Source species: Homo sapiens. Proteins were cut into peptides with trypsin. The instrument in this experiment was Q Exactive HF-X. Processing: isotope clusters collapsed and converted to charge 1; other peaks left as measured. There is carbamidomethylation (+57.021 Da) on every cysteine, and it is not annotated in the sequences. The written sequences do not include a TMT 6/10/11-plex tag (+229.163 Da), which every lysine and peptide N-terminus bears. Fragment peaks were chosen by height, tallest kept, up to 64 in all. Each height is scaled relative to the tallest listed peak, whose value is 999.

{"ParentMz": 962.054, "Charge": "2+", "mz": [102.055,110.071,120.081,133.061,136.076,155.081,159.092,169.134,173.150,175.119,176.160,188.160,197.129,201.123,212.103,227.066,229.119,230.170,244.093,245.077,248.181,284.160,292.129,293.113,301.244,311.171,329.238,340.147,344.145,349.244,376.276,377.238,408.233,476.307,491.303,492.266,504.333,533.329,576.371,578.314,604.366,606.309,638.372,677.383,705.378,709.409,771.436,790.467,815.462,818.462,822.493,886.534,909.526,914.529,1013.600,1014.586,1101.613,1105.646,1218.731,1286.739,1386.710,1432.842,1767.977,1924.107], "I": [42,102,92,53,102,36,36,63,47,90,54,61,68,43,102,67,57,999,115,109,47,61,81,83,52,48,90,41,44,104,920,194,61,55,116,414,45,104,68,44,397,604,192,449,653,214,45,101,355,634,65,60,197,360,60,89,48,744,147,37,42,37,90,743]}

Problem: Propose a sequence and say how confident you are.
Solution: FDNVLPVSLAFDK
Conf.: 0.99
Not ruled out: -

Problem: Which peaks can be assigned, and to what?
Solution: F immonium (120.08), int. PV-CO (169.13), int. PV (197.13), int. SL (201.12), whole tag (230.17), int. PVS (284.16), a1 (349.24), y1 (376.28), b1 (377.24), y2 (491.30), b2 (492.27), a3 (578.31), b3 (606.31), y3 (638.37), a4 (677.38), b4 (705.38), y4 (709.41), a5 (790.47), b5 (818.46), y5 (822.49), y6 (909.53), b7 (1014.59), b8 (1101.61), y8 (1105.65), y9 (1218.73)

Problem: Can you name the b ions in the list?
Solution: b1, b2, b3, b4, b5, b7 and b8.

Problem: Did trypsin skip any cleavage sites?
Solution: Zero missed sites.

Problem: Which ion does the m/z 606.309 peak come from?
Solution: m/z: 606.309 | Ion: b3 | Description: the first 3 residues (FDN), charge 1+